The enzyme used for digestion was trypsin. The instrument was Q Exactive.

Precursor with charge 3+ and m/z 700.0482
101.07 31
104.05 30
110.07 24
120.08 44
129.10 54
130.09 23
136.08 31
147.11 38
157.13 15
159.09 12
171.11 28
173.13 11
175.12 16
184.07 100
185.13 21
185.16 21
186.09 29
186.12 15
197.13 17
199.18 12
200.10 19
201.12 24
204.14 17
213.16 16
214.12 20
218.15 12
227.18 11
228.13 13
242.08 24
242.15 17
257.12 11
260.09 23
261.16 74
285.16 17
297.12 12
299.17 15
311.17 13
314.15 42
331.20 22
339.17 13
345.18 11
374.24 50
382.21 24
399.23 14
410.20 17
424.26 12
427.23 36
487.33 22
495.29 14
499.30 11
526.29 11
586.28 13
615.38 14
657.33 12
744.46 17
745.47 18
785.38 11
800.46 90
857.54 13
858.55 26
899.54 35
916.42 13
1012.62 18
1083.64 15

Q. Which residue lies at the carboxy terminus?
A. Lysine, written K.

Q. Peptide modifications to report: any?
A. Modifications to report: none.

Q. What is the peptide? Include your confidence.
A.
1. GSDINVAQMVALVGQQIIGGK, 99%

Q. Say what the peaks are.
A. {"101.07": "immonium Q", "104.05": "immonium M", "129.10": "y1-H2O", "130.09": "y1-NH3", "147.11": "y1", "186.12": "y2-H2O", "204.14": "y2", "228.13": "int IGG", "242.08": "b3-H2O", "260.09": "b3", "261.16": "y3", "285.16": "int NVA", "299.17": "int VAQ", "314.15": "int GQQ", "374.24": "y4", "427.23": "int GQQI", "487.33": "y5", "586.28": "b6", "615.38": "y6", "657.33": "b7", "785.38": "b8", "800.46": "y8", "899.54": "y9", "916.42": "b9", "1012.62": "y10", "1083.64": "y11"}

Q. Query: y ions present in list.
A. y1, y2, y3, y4, y5, y6, y8, y9, y10 and y11.

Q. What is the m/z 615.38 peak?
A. The peak at m/z 615.38 is the ion y6, which here means the last 6 residues (QIIGGK), charge 1+.